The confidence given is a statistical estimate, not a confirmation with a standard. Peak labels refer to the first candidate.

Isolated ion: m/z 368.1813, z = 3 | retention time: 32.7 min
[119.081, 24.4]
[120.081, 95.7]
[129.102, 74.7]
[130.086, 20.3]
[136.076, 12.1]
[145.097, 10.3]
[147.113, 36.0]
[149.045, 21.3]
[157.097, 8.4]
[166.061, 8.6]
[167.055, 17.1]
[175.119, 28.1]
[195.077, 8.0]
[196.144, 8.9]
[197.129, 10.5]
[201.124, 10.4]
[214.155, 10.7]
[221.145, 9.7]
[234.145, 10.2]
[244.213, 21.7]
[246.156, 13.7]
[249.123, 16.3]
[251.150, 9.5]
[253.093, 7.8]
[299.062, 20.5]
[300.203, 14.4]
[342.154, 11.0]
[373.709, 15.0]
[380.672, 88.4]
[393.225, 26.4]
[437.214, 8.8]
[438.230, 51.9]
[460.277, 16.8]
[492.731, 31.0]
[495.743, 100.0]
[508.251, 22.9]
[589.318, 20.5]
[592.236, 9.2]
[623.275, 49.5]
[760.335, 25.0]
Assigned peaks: {"y1 +R": 175.12, "y2 +A": 246.16, "y3 +F": 393.23, "y4 +D": 508.25, "y5 +D": 623.28, "y6 +H": 760.34, "y6²⁺": 380.67, "y7²⁺ +I": 437.21, "y8-NH3²⁺": 492.73, "Imm-F": 120.08}
Best hit: TQIHDDFAR
Conf.: confident
PTMs: none | Monoisotopic mass: 1101.5203 Da | Bond coverage: 7 of 8 | Measured neutral mass: 1101.522 Da

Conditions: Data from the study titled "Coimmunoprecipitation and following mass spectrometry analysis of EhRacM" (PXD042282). Derived from Entamoeba histolytica HM-1:IMSS. DSP crosslinking, anti-HA agarose immunoprecipitation, HA-peptide elution; SP3 cleanup, reduction/alkylation, on-bead trypsin digestion; nanoLC C18 reverse-phase, Orbitrap Fusion Lumos DDA with HCD; Mascot/Scaffold search. The sample: strain: HM-1:IMSS; material: trophozoites; genotype: empty vector (pEhEx-HA mock); treatment: DSP crosslinking; medium: BIS medium; extract: anti-HA co-immunoprecipitation eluate. The proteins had been digested by trypsin. Note that the instrument was Orbitrap Fusion Lumos.